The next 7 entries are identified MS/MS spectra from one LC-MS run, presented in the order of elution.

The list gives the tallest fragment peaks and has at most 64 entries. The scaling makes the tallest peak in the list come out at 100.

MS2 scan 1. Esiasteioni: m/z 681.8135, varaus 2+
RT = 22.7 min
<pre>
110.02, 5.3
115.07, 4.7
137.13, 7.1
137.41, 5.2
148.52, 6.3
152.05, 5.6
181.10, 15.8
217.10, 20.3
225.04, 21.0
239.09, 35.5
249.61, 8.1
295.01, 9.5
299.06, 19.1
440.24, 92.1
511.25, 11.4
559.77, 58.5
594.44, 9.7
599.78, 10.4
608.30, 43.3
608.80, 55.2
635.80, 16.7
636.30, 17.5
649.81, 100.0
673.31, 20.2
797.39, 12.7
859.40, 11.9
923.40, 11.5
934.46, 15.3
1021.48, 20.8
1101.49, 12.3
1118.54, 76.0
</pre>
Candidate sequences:
  M[Oxidation]PPSHELDHQR | 99%
Protein match: Rho GTPase-activating protein 8 (ARHGAP8, P85298)
Identified fragments: y3 at 440.24 | y6 at 797.39 | y7 at 934.46 | y8 at 1021.48 | y8²⁺ at 511.25 | y9 at 1118.54 | y9²⁺ at 559.77 | y10²⁺ at 608.30 | b8 at 923.40 | y10-NH3²⁺ at 599.78 | b2-CH4SO at 181.10 | b8-CH4SO at 859.40 | a2 at 217.10 | parent-CH4SO²⁺ at 649.81 | parent-NH3²⁺ at 673.31 | y10²⁺+i at 608.80

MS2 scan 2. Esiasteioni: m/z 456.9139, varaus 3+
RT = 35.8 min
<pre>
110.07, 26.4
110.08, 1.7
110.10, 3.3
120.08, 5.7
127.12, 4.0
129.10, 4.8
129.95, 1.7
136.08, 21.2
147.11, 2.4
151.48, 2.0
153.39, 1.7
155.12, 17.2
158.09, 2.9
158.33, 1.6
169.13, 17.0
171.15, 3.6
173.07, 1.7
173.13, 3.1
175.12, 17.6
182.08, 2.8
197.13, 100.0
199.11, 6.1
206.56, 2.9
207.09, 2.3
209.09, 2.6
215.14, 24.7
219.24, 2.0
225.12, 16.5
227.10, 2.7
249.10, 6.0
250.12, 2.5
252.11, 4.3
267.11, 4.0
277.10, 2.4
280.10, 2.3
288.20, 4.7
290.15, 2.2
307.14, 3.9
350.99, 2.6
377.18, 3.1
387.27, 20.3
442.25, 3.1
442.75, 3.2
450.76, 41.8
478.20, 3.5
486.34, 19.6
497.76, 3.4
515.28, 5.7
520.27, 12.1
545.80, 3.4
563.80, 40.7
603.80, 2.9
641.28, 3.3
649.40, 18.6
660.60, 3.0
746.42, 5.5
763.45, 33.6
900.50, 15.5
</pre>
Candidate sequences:
  [Acetyl]-SLPEHNYVVLR | 99%
Protein match: Rho GTPase-activating protein 8 (ARHGAP8, P85298)
Identified fragments: y1 at 175.12 | y2 at 288.20 | y3 at 387.27 | y4 at 486.34 | y5 at 649.40 | y6 at 763.45 | y7 at 900.50 | y7²⁺ at 450.76 | y8²⁺ at 515.28 | y9²⁺ at 563.80 | y1-NH3 at 158.09 | y6-NH3 at 746.42 | y7-NH3²⁺ at 442.25 | b2-H2O at 225.12 | a2 at 215.14 | int PE-CO at 199.11 | int PE-H2O at 209.09 | int PE at 227.10 | int EH-H2O at 249.10 | int HN at 252.11 | int EH at 267.11 | int NYV at 377.18 | int PEHN at 478.20 | immonium H at 110.07 | immonium Y at 136.08 | y7-NH3²⁺+i at 442.75

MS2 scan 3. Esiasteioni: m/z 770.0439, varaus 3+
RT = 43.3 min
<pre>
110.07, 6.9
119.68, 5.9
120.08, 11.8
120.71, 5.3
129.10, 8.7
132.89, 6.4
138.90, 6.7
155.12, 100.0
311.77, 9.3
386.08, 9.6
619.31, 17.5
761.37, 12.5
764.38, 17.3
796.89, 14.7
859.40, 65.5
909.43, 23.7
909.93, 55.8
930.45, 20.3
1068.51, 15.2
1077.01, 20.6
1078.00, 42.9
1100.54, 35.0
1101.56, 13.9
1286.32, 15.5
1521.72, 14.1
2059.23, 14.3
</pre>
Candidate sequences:
  [Acetyl]-IFSTPEAPGEHGLAPWEQGSR | 90%
Protein match: Rho GTPase-activating protein 8 (ARHGAP8, P85298)
Identified fragments: y7 at 859.40 | y8 at 930.45 | y10 at 1100.54 | y11²⁺ at 619.31 | y17²⁺ at 909.43 | y20²⁺ at 1077.01 | y20-NH3²⁺ at 1068.51 | parent-NH3³⁺ at 764.38 | immonium H at 110.07 | immonium F at 120.08

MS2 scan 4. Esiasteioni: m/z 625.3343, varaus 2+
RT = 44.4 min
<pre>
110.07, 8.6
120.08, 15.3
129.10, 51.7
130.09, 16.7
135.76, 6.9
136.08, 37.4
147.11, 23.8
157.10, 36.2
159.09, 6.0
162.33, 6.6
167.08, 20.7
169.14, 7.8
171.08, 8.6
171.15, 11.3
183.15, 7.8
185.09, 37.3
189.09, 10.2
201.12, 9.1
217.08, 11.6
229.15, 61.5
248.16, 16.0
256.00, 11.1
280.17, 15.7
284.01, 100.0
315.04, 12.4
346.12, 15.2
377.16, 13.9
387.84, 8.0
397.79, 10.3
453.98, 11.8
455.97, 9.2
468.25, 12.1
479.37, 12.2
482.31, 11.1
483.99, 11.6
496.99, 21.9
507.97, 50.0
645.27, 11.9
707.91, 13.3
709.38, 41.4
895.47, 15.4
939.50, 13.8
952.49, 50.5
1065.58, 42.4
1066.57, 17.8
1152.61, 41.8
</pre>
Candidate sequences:
  PSLGWLQSAYK | 99%
Protein match: Rho GTPase-activating protein 8 (ARHGAP8, P85298)
Identified fragments: y1 at 147.11 | y4 at 468.25 | y6 at 709.38 | y7 at 895.47 | y8 at 952.49 | y9 at 1065.58 | y10 at 1152.61 | b2 at 185.09 | y1-H2O at 129.10 | y1-NH3 at 130.09 | b2-H2O at 167.08 | b3-H2O at 280.17 | a2 at 157.10 | int SL at 201.12 | immonium Y at 136.08 | immonium W at 159.09

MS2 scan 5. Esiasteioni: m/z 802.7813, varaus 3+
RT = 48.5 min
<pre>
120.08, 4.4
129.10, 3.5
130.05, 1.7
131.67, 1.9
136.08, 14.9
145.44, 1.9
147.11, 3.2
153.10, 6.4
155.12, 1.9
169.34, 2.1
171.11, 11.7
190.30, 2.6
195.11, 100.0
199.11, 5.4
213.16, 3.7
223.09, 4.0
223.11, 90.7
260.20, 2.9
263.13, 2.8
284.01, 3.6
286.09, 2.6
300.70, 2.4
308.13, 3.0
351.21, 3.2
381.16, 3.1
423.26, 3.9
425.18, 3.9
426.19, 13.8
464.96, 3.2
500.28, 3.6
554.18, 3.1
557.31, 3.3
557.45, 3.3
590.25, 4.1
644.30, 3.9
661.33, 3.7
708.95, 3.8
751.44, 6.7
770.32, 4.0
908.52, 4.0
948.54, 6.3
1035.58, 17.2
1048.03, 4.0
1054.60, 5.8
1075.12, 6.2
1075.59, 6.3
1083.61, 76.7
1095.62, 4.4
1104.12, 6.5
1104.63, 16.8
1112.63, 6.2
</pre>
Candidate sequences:
  [Acetyl]-TPPPRPPLPTQQFGVSLQYLK | 90%
Protein match: Rho GTPase-activating protein 8 (ARHGAP8, P85298)
Identified fragments: y1 at 147.11 | y2 at 260.20 | y3 at 423.26 | y6 at 751.44 | y9 at 1054.60 | y16²⁺ at 908.52 | y19²⁺ at 1083.61 | y1-H2O at 129.10 | b2-H2O at 223.11 | int PT-CO at 171.11 | int PP at 195.11 | int PT at 199.11 | int PPR at 351.21 | immonium F at 120.08 | immonium Y at 136.08

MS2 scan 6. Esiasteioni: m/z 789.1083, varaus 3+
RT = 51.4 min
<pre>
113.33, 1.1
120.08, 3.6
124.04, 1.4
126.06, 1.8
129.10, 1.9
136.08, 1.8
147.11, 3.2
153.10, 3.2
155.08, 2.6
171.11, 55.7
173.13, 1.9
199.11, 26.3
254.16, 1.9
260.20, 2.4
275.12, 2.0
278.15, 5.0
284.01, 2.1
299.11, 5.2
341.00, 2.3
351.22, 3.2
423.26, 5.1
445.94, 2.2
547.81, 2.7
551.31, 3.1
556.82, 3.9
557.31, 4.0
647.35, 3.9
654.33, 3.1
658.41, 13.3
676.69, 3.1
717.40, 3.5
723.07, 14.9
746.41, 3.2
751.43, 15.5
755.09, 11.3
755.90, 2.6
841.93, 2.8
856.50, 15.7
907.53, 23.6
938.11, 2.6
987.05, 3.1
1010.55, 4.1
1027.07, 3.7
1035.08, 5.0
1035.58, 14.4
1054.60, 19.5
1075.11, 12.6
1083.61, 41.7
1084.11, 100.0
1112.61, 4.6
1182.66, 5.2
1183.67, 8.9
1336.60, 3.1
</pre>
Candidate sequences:
  TPPPRPPLPTQQFGVSLQYLK selected as M+1 | 90%
Protein match: Rho GTPase-activating protein 8 (ARHGAP8, P85298)
Identified fragments: y1 at 147.11 | y2 at 260.20 | y3 at 423.26 | y4 at 551.31 | y6 at 751.43 | y8 at 907.53 | y18²⁺ at 1035.08 | y19²⁺ at 1083.61 | y20³⁺ at 755.09 | b2 at 199.11 | b8 at 856.50 | b10 at 1054.60 | b11 at 1182.66 | y1-H2O at 129.10 | y13-NH3²⁺ at 746.41 | y19-NH3²⁺ at 1075.11 | b3-H2O at 278.15 | b12-NH3²⁺ at 647.35 | a2 at 171.11 | int PPR at 351.22 | int PPRPPL at 658.41 | immonium F at 120.08 | immonium Y at 136.08 | y18²⁺+i at 1035.58 | y19²⁺+i at 1084.11 | b11+i at 1183.67

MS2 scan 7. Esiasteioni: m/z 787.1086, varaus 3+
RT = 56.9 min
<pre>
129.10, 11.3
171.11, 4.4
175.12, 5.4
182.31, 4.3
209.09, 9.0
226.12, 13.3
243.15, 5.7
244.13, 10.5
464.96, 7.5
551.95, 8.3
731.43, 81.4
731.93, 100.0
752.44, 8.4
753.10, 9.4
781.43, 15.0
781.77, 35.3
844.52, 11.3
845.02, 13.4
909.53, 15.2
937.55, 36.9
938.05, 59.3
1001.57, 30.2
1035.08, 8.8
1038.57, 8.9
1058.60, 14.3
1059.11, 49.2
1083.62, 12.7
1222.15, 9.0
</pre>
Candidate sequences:
  DKNQGELIPPVLRFTVTYLR | 90%
Protein match: Rho GTPase-activating protein 8 (ARHGAP8, P85298)
Identified fragments: y1 at 175.12 | y6 at 752.44 | y12²⁺ at 731.43 | y14²⁺ at 844.52 | y16²⁺ at 937.55 | y17²⁺ at 1001.57 | y18²⁺ at 1058.60 | b2 at 244.13 | y8-NH3 at 1038.57 | b2-H2O at 226.12 | parent-NH3³⁺ at 781.43 | y12²⁺+i at 731.93 | parent-NH3³⁺+i at 781.77 | y14²⁺+i at 845.02

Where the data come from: Sample species: Homo sapiens. Proteins were digested with trypsin. The spectra were recorded with HCD fragmentation.